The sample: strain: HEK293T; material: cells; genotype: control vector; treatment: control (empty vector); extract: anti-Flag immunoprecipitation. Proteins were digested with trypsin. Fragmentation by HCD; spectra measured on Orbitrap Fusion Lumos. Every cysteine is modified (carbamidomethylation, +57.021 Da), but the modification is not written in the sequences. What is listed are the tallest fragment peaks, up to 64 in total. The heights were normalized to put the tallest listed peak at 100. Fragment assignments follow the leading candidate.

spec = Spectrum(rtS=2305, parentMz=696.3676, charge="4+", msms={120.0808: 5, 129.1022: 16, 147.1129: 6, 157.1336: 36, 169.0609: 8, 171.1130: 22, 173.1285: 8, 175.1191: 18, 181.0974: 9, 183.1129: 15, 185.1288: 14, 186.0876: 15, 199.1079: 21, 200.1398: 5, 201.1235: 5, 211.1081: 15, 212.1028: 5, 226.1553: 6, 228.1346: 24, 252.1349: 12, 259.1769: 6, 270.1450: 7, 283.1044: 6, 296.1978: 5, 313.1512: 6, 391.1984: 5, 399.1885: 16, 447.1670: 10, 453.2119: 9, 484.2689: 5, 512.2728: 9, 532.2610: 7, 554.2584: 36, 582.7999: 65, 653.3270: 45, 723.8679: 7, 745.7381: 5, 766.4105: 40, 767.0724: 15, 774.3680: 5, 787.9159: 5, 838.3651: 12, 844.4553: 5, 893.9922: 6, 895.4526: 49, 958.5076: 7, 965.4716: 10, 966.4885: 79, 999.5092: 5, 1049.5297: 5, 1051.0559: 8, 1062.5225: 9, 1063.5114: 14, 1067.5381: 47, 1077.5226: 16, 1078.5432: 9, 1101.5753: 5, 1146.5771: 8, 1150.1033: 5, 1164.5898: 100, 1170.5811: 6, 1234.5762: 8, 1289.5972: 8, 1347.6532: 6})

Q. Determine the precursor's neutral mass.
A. Computed: 2781.441 Da. Method: (m/z − 1.00728) × 4.

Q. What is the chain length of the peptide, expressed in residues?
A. 26 residues long.

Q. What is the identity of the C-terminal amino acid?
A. K = lysine.

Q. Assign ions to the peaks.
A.
y1 +K	147.1129
y7	838.3651
y9 +PK	1063.5114
y9(2+)	532.2610
y11 +GN	1234.5762
y12 +L	1347.6532
y13(2+) +V	723.8679
y14(2+) +K	787.9159
y15(2+) +L	844.4553
y16(2+) +V	893.9922
y17(2+) +E	958.5076
y19(2+) +NA	1051.0559
y20(2+) +T	1101.5753
y21(2+) +P	1150.1033
y21(3+)	767.0724
b2 +AL	185.1288
y1-H2O	129.1022
y7-CH4SO	774.3680
y9-CH4SO	999.5092
y11-CH4SO	1170.5811
a2	157.1336

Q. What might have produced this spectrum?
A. ALGQNPTNAEVLKVLGNPKSDEM(+15.99)NVK
Chance of being right: 99%

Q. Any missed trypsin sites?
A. The chain stayed uncut after K13 and K19, which makes 2.

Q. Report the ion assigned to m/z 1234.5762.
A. m/z 1234.5762 is assigned as y11, that is, the last 11 residues (GNPKSDEMNVK), charge 1+.

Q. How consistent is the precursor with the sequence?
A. The mass error is +2.9 ppm, as the calculated m/z is 696.3655.